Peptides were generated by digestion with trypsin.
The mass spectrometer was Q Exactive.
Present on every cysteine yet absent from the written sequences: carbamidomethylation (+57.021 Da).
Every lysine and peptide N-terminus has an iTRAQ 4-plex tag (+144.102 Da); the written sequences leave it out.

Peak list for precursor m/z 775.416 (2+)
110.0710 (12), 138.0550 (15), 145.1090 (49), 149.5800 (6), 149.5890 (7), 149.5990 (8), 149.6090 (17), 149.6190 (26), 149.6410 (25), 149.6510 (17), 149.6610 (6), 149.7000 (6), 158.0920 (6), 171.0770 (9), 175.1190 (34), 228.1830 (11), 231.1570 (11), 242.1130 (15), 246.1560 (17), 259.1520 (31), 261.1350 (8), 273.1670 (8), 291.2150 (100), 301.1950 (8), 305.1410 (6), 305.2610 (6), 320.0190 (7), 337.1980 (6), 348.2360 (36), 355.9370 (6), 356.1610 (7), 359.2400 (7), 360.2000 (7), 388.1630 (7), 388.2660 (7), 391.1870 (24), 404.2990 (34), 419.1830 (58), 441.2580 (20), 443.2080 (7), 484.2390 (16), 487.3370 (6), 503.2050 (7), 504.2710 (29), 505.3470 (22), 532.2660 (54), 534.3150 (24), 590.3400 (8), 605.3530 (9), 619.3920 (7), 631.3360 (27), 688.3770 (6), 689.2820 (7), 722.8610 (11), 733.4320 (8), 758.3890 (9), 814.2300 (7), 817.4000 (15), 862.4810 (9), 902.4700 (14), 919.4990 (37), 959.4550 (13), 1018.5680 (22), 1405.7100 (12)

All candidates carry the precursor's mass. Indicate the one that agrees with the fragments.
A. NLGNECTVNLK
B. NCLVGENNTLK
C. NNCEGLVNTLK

It's B: NCLVGENNTLK. For the b and y ions, the match counts are 4 for A, 13 for B and 5 for C.

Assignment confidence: 99%
Matched peaks:
* 291.22 = y1
* 419.18 = b2
* 532.27 = b3
* 145.11 = cleaved tag
* 919.50 = y7
* 404.30 = y2
* 259.15 = b1
* 504.27 = a3
* 631.34 = b4
* 391.19 = a2
* 1018.57 = y8
* 505.35 = y3
* 817.40 = b6
* 902.47 = y7-NH3
* 231.16 = a1
* 862.48 = y6
* 733.43 = y5
* 619.39 = y4
* 487.34 = y3-H2O